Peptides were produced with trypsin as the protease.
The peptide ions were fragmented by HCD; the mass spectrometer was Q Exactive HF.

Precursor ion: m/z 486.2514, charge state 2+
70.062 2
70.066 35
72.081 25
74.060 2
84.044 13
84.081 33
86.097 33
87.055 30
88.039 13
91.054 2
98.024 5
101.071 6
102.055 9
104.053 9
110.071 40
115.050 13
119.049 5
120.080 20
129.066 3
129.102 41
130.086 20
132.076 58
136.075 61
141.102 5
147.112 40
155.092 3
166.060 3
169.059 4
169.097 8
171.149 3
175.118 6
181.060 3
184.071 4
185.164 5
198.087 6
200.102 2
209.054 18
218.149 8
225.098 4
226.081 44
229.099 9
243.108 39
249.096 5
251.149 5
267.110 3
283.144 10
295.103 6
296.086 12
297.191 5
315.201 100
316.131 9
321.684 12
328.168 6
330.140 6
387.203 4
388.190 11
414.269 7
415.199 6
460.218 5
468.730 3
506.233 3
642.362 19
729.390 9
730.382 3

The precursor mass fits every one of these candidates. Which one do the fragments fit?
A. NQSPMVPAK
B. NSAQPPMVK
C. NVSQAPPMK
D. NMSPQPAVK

A

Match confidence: almost certain, 99%
Labelled peaks: [(70.066, "immonium P"), (72.081, "immonium V"), (84.044, "immonium Q-NH3"), (84.081, "immonium K-NH3"), (87.055, "a1"), (101.071, "immonium Q"), (104.053, "immonium M"), (129.102, "y1-H2O"), (130.086, "y1-NH3"), (141.102, "internal PA-CO"), (147.112, "y1"), (169.097, "internal PA"), (218.149, "y2"), (225.098, "b2-H2O"), (226.081, "b2-NH3"), (229.099, "internal PM"), (243.108, "b2"), (297.191, "y3-H2O"), (315.201, "y3"), (316.131, "internal SPM"), (321.684, "y6²⁺"), (328.168, "internal PMV"), (330.140, "b3"), (414.269, "y4"), (415.199, "internal SPMV"), (642.362, "y6"), (729.390, "y7")]